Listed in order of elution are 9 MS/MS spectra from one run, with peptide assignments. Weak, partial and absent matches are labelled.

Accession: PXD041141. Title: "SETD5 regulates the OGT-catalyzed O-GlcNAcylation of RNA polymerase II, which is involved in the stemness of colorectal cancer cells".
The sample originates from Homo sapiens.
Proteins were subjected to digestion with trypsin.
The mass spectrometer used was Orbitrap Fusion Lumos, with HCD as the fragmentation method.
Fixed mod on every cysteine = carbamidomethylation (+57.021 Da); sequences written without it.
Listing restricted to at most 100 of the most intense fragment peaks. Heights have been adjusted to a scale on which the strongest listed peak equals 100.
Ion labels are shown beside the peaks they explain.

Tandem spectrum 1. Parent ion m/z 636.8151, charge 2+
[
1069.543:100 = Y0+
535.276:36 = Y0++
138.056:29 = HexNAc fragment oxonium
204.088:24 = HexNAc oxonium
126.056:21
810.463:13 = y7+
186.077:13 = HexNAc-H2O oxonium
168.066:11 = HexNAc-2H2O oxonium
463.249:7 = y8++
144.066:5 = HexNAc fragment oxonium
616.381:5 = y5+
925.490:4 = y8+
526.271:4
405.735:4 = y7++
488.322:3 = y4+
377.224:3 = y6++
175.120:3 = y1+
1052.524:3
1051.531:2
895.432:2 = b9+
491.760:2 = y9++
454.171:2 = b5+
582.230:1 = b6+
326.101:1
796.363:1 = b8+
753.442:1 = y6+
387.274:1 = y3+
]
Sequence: SGDGHQTLVR, carrying O-linked sugar of composition HexNAc1 (+203.079 Da) at an undetermined site
Conf.: 0.90
Observed mass: 1271.616 Da

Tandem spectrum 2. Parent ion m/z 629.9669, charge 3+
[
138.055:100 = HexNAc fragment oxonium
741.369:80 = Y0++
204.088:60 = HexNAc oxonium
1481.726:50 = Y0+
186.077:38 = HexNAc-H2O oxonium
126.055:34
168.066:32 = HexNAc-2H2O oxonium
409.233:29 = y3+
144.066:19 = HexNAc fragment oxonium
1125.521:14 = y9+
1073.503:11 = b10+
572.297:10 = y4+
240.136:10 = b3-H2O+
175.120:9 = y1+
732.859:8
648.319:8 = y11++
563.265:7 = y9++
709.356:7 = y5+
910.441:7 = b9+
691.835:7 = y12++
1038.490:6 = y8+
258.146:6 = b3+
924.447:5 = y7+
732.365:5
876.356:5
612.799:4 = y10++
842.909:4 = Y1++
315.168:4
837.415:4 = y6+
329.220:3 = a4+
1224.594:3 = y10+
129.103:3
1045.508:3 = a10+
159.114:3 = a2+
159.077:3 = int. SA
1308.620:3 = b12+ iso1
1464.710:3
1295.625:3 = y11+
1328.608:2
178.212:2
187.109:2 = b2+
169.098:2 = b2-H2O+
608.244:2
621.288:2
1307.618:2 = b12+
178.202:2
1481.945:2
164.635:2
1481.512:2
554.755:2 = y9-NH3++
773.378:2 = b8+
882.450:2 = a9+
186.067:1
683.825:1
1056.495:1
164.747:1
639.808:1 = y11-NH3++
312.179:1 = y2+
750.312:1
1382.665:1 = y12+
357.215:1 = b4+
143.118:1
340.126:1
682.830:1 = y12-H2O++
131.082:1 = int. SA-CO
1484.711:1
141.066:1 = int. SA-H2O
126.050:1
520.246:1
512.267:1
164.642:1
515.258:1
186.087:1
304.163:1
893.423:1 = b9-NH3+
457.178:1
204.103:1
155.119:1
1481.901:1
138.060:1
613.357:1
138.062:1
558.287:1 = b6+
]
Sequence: VSAVSNSQHYPHR with O-linked sugar of composition HexNAc2 (+406.159 Da); the site is not settled
Conf.: 0.90
Observed mass: 1886.879 Da

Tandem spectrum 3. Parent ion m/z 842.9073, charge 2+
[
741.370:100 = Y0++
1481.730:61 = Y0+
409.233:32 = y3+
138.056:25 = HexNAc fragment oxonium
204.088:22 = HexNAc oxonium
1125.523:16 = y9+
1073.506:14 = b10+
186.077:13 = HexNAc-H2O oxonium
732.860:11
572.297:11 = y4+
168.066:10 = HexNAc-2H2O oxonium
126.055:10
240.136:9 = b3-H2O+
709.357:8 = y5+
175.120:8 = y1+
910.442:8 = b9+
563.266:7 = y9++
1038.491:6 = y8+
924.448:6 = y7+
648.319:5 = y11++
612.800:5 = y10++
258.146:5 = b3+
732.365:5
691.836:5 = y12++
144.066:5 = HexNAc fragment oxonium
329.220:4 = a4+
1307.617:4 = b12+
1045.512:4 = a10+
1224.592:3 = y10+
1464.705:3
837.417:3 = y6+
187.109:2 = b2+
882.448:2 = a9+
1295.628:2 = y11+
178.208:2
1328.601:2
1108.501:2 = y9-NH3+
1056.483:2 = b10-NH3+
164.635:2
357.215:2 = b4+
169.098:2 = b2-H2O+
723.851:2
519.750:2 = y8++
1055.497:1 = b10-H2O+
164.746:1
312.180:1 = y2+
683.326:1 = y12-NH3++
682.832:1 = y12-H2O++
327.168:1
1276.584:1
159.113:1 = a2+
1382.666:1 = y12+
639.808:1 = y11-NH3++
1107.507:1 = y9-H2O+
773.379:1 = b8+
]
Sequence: VSAVSNSQHYPHR plus O-linked sugar of composition HexNAc1 (+203.079 Da), site not determined
Conf.: 0.90
Observed mass: 1683.800 Da

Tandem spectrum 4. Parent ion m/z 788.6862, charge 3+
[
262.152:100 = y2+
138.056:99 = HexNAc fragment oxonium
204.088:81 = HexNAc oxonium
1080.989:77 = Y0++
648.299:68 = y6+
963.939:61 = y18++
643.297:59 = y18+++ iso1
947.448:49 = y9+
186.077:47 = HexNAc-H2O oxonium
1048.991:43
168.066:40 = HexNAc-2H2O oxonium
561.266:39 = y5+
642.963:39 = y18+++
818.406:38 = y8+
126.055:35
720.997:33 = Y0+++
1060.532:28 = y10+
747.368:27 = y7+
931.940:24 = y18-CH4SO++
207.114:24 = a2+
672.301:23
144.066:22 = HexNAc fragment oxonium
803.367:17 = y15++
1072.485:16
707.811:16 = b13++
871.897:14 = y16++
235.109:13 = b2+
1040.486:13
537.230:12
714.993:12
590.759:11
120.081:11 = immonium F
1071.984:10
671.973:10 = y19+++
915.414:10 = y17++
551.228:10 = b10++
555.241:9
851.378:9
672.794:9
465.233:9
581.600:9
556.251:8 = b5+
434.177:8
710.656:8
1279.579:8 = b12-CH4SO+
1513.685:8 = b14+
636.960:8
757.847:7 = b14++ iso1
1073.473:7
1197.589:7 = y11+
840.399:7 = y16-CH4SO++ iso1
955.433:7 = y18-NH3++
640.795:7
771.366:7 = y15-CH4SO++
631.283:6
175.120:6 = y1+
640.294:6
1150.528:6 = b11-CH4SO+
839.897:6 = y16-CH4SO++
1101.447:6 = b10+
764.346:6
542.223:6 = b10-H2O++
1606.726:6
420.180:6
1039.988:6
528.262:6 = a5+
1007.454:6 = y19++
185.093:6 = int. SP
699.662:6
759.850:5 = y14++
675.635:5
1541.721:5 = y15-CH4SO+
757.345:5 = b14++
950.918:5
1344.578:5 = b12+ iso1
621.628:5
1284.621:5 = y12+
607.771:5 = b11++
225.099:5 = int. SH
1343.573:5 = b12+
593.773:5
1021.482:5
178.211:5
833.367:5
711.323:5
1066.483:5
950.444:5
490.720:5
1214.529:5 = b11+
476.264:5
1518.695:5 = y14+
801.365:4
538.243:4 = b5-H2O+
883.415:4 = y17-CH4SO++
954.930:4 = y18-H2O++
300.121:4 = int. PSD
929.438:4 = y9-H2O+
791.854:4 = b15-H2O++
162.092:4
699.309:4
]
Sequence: FSPSHSSM(+15.99)SHLEAVSPSDSR with O-linked sugar of composition HexNAc1 (+203.079 Da); the site is not settled
Conf.: 0.90
Observed mass: 2363.037 Da

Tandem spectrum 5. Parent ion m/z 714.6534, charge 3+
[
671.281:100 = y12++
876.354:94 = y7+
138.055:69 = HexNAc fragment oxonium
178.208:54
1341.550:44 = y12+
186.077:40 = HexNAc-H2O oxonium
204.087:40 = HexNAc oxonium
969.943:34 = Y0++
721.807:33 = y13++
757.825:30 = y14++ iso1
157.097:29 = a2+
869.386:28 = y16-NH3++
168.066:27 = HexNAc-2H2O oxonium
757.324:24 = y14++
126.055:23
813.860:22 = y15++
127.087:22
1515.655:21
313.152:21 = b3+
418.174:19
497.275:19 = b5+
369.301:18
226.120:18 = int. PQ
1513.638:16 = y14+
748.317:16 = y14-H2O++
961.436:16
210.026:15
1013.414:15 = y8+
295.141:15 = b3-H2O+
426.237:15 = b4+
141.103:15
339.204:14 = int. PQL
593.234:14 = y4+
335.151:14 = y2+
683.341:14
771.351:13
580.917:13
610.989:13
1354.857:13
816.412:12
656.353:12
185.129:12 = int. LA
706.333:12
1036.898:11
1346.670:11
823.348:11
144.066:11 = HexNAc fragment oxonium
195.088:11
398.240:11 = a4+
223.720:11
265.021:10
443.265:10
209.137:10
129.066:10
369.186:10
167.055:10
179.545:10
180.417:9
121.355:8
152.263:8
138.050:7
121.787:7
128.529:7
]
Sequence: SPQLATPGSSHPGEEECR plus O-linked sugar of composition HexNAc1 (+203.079 Da), site not determined
Conf.: 0.90
Observed mass: 2140.938 Da

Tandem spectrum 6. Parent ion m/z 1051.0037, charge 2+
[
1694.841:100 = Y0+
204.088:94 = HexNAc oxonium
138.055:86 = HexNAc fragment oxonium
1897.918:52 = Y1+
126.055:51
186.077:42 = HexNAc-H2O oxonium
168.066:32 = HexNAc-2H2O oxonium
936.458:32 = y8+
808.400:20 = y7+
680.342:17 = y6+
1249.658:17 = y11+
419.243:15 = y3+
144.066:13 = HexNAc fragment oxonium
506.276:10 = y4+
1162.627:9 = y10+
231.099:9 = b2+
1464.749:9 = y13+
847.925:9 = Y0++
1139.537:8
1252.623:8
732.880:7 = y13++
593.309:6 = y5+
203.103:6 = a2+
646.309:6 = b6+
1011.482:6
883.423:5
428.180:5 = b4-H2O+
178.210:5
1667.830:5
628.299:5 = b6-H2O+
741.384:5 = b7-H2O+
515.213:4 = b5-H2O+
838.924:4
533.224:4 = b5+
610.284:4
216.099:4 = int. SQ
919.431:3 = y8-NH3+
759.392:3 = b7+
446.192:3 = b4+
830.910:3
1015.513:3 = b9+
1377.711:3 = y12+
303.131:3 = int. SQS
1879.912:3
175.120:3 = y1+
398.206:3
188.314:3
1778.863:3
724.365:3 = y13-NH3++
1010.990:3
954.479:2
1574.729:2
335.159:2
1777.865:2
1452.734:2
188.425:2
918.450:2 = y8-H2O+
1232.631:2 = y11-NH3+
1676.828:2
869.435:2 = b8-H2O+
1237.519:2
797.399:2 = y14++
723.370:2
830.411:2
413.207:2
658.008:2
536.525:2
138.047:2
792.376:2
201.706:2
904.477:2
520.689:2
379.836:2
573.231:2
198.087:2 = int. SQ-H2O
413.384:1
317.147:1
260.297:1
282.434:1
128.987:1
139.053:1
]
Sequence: TESQSLLQQSSSPFR, carrying O-linked sugar of composition HexNAc2 (+406.159 Da) at an undetermined site
Conf.: 0.90
Observed mass: 2099.993 Da

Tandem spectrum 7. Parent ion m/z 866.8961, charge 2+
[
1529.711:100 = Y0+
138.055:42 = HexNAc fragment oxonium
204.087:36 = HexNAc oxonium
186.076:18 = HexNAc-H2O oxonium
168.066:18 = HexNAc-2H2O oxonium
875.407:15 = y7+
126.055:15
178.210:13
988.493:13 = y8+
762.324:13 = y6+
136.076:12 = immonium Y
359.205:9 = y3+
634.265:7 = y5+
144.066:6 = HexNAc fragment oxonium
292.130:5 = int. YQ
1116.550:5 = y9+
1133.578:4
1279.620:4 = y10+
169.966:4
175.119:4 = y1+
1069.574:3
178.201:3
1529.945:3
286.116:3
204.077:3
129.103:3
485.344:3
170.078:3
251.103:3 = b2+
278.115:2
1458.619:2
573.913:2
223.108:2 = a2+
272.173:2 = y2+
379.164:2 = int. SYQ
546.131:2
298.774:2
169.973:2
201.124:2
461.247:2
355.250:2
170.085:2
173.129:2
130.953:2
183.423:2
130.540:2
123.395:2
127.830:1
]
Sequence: YSYQLLQCDSPR plus O-linked sugar of composition HexNAc1 (+203.079 Da), site not determined
Conf.: 0.90
Observed mass: 1731.778 Da

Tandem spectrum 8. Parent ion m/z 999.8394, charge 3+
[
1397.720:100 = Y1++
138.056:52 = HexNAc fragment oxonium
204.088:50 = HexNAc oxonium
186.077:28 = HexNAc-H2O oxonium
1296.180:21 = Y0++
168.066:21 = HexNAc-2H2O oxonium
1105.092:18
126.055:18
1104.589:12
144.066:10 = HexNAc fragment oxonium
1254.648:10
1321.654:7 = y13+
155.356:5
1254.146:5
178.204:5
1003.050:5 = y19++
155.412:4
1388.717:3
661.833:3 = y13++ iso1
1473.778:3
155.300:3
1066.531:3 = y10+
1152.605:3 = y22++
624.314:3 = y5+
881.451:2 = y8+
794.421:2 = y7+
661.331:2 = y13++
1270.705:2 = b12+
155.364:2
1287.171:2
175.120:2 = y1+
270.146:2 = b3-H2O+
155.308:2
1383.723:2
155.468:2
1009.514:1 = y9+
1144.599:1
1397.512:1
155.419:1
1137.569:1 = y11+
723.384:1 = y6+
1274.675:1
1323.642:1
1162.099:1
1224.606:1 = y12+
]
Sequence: SSLPSDLRTISLPSAGQSAVYQASR with O-linked sugar of composition HexNAc2 (+406.159 Da); the site is not settled
Conf.: 0.90
Observed mass: 2996.496 Da

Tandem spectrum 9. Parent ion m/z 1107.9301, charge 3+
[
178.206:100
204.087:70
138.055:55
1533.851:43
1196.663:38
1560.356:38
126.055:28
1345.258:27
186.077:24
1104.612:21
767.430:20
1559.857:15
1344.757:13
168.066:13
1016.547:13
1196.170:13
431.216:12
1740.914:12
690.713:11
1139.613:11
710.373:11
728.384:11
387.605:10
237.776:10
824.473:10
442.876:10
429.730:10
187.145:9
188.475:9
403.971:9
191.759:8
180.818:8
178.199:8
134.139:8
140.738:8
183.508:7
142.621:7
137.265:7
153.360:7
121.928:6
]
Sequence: none found
Observed mass: 3320.768 Da